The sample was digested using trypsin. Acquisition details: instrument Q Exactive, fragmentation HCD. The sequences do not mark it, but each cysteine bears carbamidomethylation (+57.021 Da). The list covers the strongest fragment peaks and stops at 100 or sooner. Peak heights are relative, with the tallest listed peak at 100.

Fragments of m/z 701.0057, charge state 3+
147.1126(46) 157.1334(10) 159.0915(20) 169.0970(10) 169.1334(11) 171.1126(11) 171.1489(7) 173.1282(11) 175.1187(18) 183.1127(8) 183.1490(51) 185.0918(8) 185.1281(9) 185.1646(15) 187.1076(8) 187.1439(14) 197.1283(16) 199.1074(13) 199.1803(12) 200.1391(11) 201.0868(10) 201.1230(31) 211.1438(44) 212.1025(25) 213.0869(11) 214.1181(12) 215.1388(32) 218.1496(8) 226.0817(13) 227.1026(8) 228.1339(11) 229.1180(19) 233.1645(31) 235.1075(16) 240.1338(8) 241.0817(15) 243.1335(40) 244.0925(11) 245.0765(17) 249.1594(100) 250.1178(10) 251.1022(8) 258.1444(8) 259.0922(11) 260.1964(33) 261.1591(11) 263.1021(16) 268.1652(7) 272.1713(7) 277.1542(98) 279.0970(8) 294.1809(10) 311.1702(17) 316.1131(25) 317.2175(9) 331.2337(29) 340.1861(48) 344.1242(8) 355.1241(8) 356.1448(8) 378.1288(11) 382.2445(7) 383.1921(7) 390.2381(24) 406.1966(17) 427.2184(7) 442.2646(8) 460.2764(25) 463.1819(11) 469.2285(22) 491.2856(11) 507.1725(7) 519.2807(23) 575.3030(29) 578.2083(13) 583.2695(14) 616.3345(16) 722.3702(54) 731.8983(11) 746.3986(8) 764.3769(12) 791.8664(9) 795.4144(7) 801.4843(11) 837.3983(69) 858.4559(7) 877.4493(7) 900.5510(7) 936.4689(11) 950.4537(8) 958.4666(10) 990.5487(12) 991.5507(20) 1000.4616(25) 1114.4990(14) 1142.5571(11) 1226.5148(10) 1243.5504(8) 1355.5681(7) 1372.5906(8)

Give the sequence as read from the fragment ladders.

At charge 3+, a precursor m/z of 701.0057 gives a neutral mass of 2099.995 Da.

The y series is read from the C-terminus and starts from water plus a proton (19.018):
y1 147.1126: +128.0948 = K
y2 260.1964: +113.0838 = L/I
y3 331.2337: +71.0373 = A
y4 460.2764: +129.0427 = E
y5 575.3030: +115.0266 = D
y6 722.3702: +147.0672 = F
y7 837.3983: +115.0281 = D
y8 1000.4616: +163.0633 = Y
y9 1114.4990: +114.0374 = N
y10 1243.5504: +129.0514 = E
y11 1372.5906: +129.0402 = E
From the final y ion to the whole peptide (MH+): 728.41 = a stretch that the mass alone does not identify

b series, reading in from the N-terminus, initial value a proton (1.007):
b2 277.1542: +276.1469 = tentatively L/I + Y, order unknown
b3 390.2381: +113.0839 = L/I
b4 519.2807: +129.0426 = E
b5 616.3345: +97.0538 = P
b7 858.4559: +242.1214 = tentatively E + L/I, or K + N, or N + Q, order unknown

Between the cleavages of b 616.3345 and y 1372.5906, by the precursor mass: 113.08 = L/I

What the steps support is <gap 276.1469>LEPLEENYDFDEALK; they leave the rest open. Any L could be I.

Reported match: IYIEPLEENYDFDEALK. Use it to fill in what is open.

The gap of 276.1469 is IY, calculated 276.147.
Calculated mass 2099.994 Da; observed 2099.995 Da.

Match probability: 99%
Explained peaks: 147.1126 [y1] | 260.1964 [y2] | 331.2337 [y3] | 460.2764 [y4] | 575.3030 [y5] | 722.3702 [y6] | 837.3983 [y7] | 1000.4616 [y8] | 1114.4990 [y9] | 1243.5504 [y10] | 1372.5906 [y11] | 791.8664 [y13^2] | 277.1542 [b2] | 390.2381 [b3] | 519.2807 [b4] | 616.3345 [b5] | 858.4559 [b7] | 442.2646 [y4-H2O] | 1226.5148 [y10-NH3] | 1355.5681 [y11-NH3] | 249.1594 [a2] | 491.2856 [a4] | 316.1131 [internal-DEA] | 340.1861 [internal-IEP] | 378.1288 [internal-DFD] | 406.1966 [internal-YIE] | 463.1819 [internal-FDEA] | 469.2285 [internal-EPLE] | 507.1725 [internal-DFDE] | 583.2695 [internal-PLEEN]